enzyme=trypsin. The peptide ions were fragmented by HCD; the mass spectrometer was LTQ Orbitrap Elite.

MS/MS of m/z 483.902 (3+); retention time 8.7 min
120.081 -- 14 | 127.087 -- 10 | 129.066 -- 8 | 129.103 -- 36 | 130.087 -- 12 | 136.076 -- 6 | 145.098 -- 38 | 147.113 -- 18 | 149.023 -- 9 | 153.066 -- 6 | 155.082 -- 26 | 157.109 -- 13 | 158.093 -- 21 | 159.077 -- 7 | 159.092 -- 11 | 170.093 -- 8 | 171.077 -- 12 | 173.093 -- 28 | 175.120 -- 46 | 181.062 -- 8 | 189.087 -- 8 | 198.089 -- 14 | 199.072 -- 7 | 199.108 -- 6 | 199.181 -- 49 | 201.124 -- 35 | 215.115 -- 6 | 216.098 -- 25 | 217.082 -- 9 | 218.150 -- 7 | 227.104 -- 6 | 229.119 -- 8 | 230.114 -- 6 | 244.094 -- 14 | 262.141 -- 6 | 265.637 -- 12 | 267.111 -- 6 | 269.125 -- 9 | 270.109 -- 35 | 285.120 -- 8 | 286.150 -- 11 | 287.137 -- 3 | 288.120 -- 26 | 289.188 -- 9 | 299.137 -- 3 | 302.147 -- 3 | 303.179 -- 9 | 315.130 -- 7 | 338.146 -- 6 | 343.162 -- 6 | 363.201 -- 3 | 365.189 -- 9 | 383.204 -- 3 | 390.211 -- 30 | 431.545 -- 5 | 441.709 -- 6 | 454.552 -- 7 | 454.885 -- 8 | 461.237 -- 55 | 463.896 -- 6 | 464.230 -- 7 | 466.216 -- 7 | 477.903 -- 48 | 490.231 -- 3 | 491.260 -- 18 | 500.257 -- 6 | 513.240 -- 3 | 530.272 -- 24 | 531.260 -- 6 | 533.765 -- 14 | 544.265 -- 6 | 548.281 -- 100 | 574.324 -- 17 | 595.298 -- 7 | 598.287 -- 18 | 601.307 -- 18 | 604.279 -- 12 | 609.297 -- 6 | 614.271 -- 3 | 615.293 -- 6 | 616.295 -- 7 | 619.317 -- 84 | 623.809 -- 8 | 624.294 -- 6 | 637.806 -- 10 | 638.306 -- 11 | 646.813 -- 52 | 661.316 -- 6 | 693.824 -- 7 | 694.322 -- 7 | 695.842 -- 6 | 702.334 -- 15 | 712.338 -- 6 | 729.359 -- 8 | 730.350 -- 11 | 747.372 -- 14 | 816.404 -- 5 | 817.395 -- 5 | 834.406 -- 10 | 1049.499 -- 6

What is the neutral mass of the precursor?
Result 1448.684 Da; calc: (m/z − 1.00728) × 3.

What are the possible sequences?
* ATDLGGTSQAGTSQR, 90%

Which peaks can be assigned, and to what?
129.066 internal AG, 145.098 a2, 155.082 b2-H2O, 157.109 y1-H2O, 158.093 y1-NH3, 159.077 internal GT, 171.077 internal TS-H2O, 173.093 b2, 175.120 y1, 189.087 internal TS, 198.089 internal SQ-H2O, 199.072 internal TD-H2O, 201.124 internal DL-CO, 216.098 internal SQ, 217.082 internal TD, 229.119 internal DL, 230.114 internal AGT, 265.637 y5-H2O(2+), 269.125 internal SQA-H2O, 270.109 b3-H2O, 286.150 y2-NH3, 287.137 internal SQA, 288.120 b3, 303.179 y2, 343.162 internal DLGG, 365.189 y7-H2O(2+), 390.211 y3, 477.903 p-H2O(3+), 491.260 y4, 530.272 y5-H2O, 548.281 y5, 598.287 b7-H2O, 601.307 y6-H2O, 616.295 b7, 619.317 y6, 729.359 y7-H2O, 730.350 y7-NH3, 747.372 y7, 816.404 y8-H2O, 834.406 y8, 1049.499 y11